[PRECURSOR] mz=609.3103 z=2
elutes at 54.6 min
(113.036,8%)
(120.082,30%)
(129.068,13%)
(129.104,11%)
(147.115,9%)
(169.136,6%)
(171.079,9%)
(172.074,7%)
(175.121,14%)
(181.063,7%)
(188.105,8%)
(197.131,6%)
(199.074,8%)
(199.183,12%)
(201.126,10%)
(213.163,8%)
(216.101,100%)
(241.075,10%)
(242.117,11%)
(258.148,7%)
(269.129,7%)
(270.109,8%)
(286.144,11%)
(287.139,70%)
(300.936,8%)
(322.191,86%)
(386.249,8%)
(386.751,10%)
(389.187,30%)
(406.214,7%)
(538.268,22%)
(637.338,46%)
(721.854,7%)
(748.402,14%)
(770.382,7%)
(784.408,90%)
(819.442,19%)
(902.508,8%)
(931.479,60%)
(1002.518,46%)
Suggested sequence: TNAFFVTDFR [confident]
Modifications: none | Formula: C57H80N14O16 | Monoisotopic mass: 1216.5877 Da | Matched intensity: 71% | Cleavages seen: 7 of 9 | Protein match: Xaa-Pro peptidase family protein (RAK27_06660, A0AAW9JXH0) | Protein positions: 45-54 | Order taken from the database: T1-N2, T7-D8
Assigned peaks:
120.082 → Imm-F
175.121 → y(1)
188.105 → a(2)
199.074 → b(2)-17
201.126 → internal VT
216.101 → b(2)
269.129 → b(3)-18
270.109 → b(3)-17
287.139 → b(3)
322.191 → y(2)
538.268 → y(4)
637.338 → y(5)
784.408 → y(6)
931.479 → y(7)
1002.518 → y(8)

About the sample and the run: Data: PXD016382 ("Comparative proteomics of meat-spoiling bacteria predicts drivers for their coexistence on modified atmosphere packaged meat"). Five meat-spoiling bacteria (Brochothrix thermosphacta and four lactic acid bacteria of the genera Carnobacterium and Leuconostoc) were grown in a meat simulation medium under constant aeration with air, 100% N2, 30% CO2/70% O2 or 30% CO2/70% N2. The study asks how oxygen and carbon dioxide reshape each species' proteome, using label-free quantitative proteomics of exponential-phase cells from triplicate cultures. Conditions of this sample: material: bacterial cells; medium: meat simulation medium; time: exponential growth phase. Peptides were produced with trypsin as the protease. Fragment spectra were generated by HCD and measured on Q Exactive HF-X.